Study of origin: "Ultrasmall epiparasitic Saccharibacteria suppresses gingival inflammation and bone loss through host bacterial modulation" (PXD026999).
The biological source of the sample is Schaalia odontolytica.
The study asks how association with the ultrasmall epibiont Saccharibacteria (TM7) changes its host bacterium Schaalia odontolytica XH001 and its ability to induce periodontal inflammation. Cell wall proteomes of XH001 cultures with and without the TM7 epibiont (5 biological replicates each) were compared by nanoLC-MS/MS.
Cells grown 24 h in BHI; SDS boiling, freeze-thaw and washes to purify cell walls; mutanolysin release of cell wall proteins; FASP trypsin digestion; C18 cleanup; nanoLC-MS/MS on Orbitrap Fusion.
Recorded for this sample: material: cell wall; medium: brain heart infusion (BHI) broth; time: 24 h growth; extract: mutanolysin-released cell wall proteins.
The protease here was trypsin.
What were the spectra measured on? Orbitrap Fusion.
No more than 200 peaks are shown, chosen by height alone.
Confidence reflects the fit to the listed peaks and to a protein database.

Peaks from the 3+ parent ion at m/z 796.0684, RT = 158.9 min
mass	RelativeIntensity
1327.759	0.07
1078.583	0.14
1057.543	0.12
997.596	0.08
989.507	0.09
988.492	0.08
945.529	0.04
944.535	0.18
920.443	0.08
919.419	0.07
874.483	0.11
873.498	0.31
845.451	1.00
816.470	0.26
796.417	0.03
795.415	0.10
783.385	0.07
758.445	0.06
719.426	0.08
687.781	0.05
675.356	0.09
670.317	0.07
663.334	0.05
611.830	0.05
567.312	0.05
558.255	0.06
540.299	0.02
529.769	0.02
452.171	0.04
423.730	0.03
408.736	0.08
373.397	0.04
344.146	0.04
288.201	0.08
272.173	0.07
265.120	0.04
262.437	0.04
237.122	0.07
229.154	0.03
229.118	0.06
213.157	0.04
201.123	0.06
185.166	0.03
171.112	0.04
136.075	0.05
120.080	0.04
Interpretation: ADDLAAADGIDSVEVAGPGFINIR
Certainty: 60%
Other candidates: anything else (confidence 40%)
Observed mass: 2385.183 Da
Peak identities: immonium F at 120.080 | y2 at 288.201 | int. DDL at 344.146 | y7(2+) at 408.736 | y6 at 719.426 | y7 at 816.470 | y8 at 873.498 | y9 at 944.535